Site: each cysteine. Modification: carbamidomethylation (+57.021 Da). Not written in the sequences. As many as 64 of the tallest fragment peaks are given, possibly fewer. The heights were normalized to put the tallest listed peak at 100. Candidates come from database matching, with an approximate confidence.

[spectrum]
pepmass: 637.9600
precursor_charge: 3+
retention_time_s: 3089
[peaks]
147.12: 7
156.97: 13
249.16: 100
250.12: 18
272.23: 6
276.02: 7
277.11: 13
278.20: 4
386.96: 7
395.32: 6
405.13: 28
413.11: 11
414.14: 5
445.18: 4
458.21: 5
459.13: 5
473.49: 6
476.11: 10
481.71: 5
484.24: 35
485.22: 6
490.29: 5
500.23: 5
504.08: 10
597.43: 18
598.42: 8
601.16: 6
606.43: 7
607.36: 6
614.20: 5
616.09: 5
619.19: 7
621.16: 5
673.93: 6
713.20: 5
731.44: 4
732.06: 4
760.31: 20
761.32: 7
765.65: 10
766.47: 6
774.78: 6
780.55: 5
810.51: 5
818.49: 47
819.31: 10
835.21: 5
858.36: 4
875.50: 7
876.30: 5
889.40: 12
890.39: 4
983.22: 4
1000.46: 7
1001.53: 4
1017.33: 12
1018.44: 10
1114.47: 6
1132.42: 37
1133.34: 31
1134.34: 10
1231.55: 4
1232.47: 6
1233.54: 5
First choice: YISSDDVDQEYIAHEK (99%)
Modifications: none
Calculated monoisotopic mass: 1910.8534 Da
Error: +2.5 ppm
Matched intensity: 58%
Cleavages seen: 14 of 15
Neutral mass: 1910.858 Da
Residues whose order the peaks leave open: Y1-I2
Labelled peaks: y1 at 147.12, a2 at 249.16, y2 at 276.02, b2 at 277.11, y3 at 413.11, y7²⁺ at 445.18, y4 at 484.24, y4 iso1 at 485.22, y5 at 597.43, y5 iso1 at 598.42, y11²⁺ at 673.93, y12²⁺ at 731.44, y6 at 760.31, y6 iso1 at 761.32, y13²⁺ at 774.78, y14²⁺ at 818.49, y7 at 889.40, y7 iso1 at 890.39, y8 at 1017.33, y9-H2O at 1114.47, y9 at 1132.42, y9 iso1 at 1133.34, y10 at 1231.55

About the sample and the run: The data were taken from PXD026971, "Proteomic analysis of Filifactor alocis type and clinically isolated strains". This sample is of Filifactor alocis origin. Plate-grown cells (FAA, anaerobic, 3 days) suspended in PBS, digested with PreOmics iST kit; nano-LC C18 (EASY-Spray) 110 min gradient, Orbitrap Fusion DDA, HCD ion trap MS/MS; pooled reference sample for Progenesis label-free quantification. Conditions of this sample: material: cells; medium: fastidious anaerobe agar; time: 3 days; extract: tryptic digest (PreOmics iST). Enzymatic digestion was performed using trypsin. Tandem mass spectra were obtained on Orbitrap Fusion by means of HCD fragmentation. The fragment scans are low resolution (about ±0.5 m/z).